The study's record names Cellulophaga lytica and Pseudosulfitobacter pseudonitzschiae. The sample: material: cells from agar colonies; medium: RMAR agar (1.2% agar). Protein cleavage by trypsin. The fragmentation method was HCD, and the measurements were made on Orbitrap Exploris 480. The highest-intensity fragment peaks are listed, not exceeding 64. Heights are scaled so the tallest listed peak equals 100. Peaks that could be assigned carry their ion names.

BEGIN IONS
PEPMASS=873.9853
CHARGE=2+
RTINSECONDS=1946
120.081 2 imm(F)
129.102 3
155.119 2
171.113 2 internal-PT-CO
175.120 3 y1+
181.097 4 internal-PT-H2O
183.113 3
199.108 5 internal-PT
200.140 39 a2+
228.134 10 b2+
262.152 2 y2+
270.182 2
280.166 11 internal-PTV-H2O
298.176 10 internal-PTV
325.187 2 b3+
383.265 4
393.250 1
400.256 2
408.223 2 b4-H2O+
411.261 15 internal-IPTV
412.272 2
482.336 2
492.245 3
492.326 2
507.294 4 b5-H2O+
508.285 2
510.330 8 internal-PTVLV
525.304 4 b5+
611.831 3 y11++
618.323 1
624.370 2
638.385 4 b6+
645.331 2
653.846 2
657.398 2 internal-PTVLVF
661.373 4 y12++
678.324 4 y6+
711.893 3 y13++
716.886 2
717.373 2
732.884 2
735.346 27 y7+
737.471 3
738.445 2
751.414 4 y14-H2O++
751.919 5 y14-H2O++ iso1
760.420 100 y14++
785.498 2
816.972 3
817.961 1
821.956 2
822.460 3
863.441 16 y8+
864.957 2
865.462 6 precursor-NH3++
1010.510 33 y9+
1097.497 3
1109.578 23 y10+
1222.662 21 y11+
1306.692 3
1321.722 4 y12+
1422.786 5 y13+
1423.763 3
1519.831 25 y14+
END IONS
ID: NIPTVLVFKGGEMVSR
Conf.: confident, 99%
Next best: nothing close
PTMs: none | Molecular formula: C78H131N21O22S | Calculated monoisotopic mass: 1745.9498 Da | Mass error: +3.6 ppm | Matched intensity: 86% | Bond coverage: 11 of 15 | Protein: Thioredoxin (Celly_0856, F0RD01) | Taxon: Cellulophaga lytica | Order taken from the database: N1-I2, G11-V14